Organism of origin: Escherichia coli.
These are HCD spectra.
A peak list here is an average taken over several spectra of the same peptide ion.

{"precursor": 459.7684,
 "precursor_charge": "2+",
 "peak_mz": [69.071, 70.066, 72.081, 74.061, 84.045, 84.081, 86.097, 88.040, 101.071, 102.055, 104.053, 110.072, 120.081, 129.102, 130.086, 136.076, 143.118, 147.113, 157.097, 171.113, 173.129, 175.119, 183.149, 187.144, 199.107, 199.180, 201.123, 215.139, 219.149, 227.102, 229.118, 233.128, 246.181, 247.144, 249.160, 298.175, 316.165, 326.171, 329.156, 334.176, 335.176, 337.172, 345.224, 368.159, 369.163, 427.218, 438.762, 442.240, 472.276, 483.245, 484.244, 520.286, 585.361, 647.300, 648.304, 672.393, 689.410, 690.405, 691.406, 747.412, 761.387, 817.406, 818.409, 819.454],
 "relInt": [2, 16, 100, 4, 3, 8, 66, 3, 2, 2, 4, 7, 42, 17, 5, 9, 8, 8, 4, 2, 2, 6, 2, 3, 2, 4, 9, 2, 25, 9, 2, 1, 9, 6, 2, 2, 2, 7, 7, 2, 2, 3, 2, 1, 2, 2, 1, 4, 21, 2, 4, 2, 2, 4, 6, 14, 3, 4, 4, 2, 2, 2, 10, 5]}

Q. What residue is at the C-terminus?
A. Residue: lysine (K).

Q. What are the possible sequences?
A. VFSLPEVK (confidence 0.99)

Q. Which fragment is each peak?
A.
147.11	y1
246.18	y2
472.28	y4
585.36	y5
672.39	y6
819.45	y7
247.14	b2
334.18	b3
129.10	y1-18
130.09	y1-17
316.17	b3-18
219.15	a2
173.13	int SL-28
199.11	int PE-28
201.12	int SL
227.10	int PE
229.12	int EV
298.18	int SLP
326.17	int PEV
427.22	int SLPE
70.07	imm(P)
72.08	imm(V)
84.05	imm(E-18)
84.08	imm(K-17)
86.10	imm(L/I)
102.06	imm(E)
120.08	imm(F)